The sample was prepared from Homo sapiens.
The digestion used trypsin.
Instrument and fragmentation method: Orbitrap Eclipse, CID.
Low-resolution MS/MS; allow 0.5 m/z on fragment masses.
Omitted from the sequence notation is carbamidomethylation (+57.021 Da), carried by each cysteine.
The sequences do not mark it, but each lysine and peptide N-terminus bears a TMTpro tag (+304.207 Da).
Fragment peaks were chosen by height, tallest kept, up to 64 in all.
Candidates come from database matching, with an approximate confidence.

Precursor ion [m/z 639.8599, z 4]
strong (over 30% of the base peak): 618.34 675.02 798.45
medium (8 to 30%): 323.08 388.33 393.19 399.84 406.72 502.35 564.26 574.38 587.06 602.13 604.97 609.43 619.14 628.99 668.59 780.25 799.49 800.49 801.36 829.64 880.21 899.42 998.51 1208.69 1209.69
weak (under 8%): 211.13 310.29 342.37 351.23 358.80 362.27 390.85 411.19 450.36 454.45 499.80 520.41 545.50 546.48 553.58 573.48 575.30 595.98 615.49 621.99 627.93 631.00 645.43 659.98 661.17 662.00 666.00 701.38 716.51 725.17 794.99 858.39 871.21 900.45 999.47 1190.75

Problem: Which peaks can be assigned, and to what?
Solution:
ion	m/z
y4	564.26
y5 +H	701.38
y5(2+)	351.23
y6 +P	798.45
y6(2+)	399.84
y7 +T	899.42
y7(2+)	450.36
y8 +V	998.51
y8(2+)	499.80
y10 +PL	1208.69
y10(2+)	604.97
b1 +G	362.27
b3 +PD	574.38
b4 +A	645.43
b5 +A	716.51
b7(2+) +SK	618.34
b8(2+) +L	675.02
b10(2+) +PL	780.25
b11(2+) +V	829.64
b12(2+) +T	880.21
b12-H2O(2+)	871.21
b3+i	575.30
y6+i	799.49
y7+i	900.45
y8+i	999.47
y10+i	1209.69

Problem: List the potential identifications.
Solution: GPDAASKLPLVTPHTQCR
ID confidence: firm, 99%